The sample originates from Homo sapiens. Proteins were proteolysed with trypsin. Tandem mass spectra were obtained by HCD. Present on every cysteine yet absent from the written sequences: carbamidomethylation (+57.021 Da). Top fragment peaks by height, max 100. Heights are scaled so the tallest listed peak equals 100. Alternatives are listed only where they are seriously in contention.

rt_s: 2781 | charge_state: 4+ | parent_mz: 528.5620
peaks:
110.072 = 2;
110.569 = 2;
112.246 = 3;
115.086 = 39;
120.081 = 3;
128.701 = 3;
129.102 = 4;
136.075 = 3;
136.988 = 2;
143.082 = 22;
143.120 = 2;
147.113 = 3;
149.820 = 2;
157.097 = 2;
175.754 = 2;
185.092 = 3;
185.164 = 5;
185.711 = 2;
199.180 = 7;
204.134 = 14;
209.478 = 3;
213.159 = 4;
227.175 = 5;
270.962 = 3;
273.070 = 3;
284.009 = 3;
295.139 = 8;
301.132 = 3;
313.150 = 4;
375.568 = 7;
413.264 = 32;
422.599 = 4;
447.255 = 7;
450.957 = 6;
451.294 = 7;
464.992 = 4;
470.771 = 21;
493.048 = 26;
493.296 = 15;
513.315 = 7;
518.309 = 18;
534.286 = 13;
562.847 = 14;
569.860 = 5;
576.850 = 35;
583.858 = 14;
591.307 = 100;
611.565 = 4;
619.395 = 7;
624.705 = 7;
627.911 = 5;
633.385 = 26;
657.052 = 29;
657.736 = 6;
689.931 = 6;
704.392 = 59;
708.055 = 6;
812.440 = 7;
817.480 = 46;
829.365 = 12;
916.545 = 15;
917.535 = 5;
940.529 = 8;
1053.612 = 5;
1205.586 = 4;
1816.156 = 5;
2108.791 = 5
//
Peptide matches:
  AAPSQPRVFKLVLLGSGSVGK, probability 0.99
Formula: C96H163N27O26; Calculated mass: 2110.2263 Da; Share of listed intensity explained: 57%; Bonds covered: 10 of 20; From protein: Ras-related protein Rab-17 (RAB17, Q9H0T7); Location: 12-32
Annotation: 115.086 [a2]; 120.081 [immonium F]; 129.102 [y1-H2O]; 143.082 [b2]; 147.113 [y1]; 157.097 [VG internal]; 185.092 [PS internal]; 185.164 [LV-CO internal]; 199.180 [LL-CO internal]; 204.134 [y2]; 213.159 [LV internal]; 227.175 [LL internal]; 295.139 [PSQ-H2O internal]; 313.150 [PSQ internal]; 447.255 [y5]; 493.048 [y19++++]; 493.296 [y19++++ isotope]; 534.286 [y6]; 591.307 [y7]; 624.705 [y18+++]; 657.052 [y19+++]; 704.392 [y8]; 817.480 [y9]; 916.545 [y10]